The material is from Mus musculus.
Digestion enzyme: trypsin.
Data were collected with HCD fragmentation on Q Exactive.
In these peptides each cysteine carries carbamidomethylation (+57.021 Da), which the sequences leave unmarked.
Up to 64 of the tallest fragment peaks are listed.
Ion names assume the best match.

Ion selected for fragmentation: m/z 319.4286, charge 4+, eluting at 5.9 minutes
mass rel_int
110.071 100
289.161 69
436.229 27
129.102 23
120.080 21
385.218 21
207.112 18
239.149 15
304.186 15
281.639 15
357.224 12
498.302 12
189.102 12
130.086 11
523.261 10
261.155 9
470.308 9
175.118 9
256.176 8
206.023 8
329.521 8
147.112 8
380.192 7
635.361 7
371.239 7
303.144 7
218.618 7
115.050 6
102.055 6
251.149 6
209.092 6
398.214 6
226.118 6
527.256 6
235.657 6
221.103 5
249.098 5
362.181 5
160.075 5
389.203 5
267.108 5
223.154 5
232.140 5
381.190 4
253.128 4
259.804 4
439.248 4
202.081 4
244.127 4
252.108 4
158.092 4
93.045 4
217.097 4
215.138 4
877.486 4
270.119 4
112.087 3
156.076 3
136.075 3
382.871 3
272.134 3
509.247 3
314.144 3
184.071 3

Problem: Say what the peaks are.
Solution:
147.112  y1 +K
261.155  y2 +N
398.214  y3 +H
527.256  y4 +E
389.203  y6^2+ +HL
259.804  y6^3+
256.176  b2 +VR
385.218  b3 +E
498.302  b4 +I
635.361  b5 +H
877.486  b7 +LE
439.248  b7^2+
129.102  y1-18
130.086  y1-17
244.127  y2-17
381.190  y3-17
509.247  y4-18
239.149  b2-17
120.080  b2-17^2+
357.224  a3
470.308  a4
223.154  IH-28 internal
249.098  EH-18 internal
251.149  IH internal
252.108  HN internal
267.108  EH internal
362.181  EIH-18 internal
380.192  EIH internal
102.055  imm(E)
110.071  imm(H)
112.087  imm(R-17)

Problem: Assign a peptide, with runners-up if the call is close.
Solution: VREIHLEHNK - confident

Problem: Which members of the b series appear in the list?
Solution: b2, b3, b4, b5 and b7.